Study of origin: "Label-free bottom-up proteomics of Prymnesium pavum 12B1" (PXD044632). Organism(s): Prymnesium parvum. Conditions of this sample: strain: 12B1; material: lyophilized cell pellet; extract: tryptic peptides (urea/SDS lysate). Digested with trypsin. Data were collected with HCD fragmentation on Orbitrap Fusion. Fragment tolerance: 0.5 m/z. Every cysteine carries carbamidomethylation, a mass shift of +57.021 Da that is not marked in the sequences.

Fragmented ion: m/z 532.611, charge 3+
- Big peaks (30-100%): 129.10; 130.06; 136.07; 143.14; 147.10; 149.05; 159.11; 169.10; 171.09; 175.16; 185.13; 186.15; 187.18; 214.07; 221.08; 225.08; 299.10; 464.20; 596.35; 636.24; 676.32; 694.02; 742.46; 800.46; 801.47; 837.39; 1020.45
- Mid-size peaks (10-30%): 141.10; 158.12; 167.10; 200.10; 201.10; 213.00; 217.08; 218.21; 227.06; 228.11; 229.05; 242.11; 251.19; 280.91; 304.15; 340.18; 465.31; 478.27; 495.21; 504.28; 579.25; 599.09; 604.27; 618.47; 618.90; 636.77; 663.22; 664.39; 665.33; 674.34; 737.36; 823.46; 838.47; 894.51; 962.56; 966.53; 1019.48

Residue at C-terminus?
R (arginine).

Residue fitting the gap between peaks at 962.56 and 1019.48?
With a residue mass of 57.02, glycine (G) matches the gap of 56.92.

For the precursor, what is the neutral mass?
1594.811 Da, i.e. (m/z − 1.00728) × 3.

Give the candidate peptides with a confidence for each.
1. AAALLHGPQSADFAAR, probability 99%

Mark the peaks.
[(143.14, "b(2)"), (158.12, "y(1)-17"), (159.11, "y(3)^2+"), (175.16, "y(1)"), (186.15, "a(3)"), (214.07, "b(3)"), (464.20, "y(4)"), (579.25, "y(5)"), (676.32, "b(14)^2+"), (737.36, "y(7)"), (962.56, "y(9)"), (1019.48, "y(10)")]

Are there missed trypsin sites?
Zero.

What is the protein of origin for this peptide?
Maf-like protein (AB1Y20_017406, A0AB34JM20), residues 61 to 76.

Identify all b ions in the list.
b2, b3 and b14.

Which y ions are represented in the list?
y1, y3, y4, y5, y7, y9 and y10.